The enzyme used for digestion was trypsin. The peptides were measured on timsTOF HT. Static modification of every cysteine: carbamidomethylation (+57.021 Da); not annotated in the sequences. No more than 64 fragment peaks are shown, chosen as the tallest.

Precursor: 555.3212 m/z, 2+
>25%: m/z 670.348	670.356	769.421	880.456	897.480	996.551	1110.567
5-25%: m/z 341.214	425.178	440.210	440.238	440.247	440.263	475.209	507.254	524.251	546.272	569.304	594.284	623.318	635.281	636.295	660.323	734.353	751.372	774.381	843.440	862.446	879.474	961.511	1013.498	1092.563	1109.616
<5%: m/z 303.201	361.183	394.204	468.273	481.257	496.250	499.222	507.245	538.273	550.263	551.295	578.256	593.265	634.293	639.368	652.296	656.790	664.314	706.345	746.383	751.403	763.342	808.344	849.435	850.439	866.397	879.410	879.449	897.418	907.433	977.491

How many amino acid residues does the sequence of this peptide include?
It has 10 residues.

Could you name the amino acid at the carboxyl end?
K, that is, lysine.

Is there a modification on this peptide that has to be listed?
Modifications to report: none.

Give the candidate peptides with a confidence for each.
{"IVQVTEHGVK": "very strong"}

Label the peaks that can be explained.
{"303.201": "y(3)", "341.214": "b(3)", "425.178": "internal TEHG", "440.238": "y(8)-H2O++", "440.263": "y(4)", "551.295": "y(5)-H2O", "569.304": "y(5)", "670.356": "y(6)", "751.403": "y(7)-H2O", "769.421": "y(7)", "879.474": "y(8)-H2O", "880.456": "y(8)-NH3", "897.480": "y(8)", "996.551": "y(9)"}

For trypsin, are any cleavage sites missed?
No, none.

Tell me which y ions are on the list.
y3, y4, y5, y6, y7, y8 and y9.